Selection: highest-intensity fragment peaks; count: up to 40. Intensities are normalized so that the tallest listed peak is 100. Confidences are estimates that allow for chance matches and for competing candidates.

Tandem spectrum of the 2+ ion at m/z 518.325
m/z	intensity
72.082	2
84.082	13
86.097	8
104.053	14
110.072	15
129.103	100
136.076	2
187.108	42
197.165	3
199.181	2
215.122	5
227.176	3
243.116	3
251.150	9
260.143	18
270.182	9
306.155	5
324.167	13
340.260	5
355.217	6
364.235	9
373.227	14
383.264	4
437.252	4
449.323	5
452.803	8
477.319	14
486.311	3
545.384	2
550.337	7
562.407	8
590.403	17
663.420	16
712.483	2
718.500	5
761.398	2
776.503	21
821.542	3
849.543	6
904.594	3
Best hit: MKLLLLHPA
Certainty: very high
Alternative assignments: nothing close
Modifications: none | Formula: C49H86N12O10S | Protein match: Metal cation symporter ZIP14 (SLC39A14, Q15043) | Protein positions: 1-9 | Taxon: Homo sapiens | Order not fixed by the main ion series: P8-A9
Fragment ions:
y2	187.108
y3	324.167
y4	437.252
y5	550.337
y6	663.420
y7	776.503
y8	904.594
y8^2	452.803
b2	260.143
b3	373.227
b4	486.311
b6	712.483
b7	849.543
y3-H2O	306.155
b2-NH3	243.116
b3-H2O	355.217
a7	821.542
LL-CO internal	199.181
LL internal	227.176
LH internal	251.150
LLL internal	340.260
LLH internal	364.235
LLLH internal	477.319
K-NH3 immonium	84.082
L/I immonium	86.097
M immonium	104.053
H immonium	110.072

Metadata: Source organism: Homo sapiens. Conditions of this sample: material: glioblastoma cell line cells. These are HCD spectra.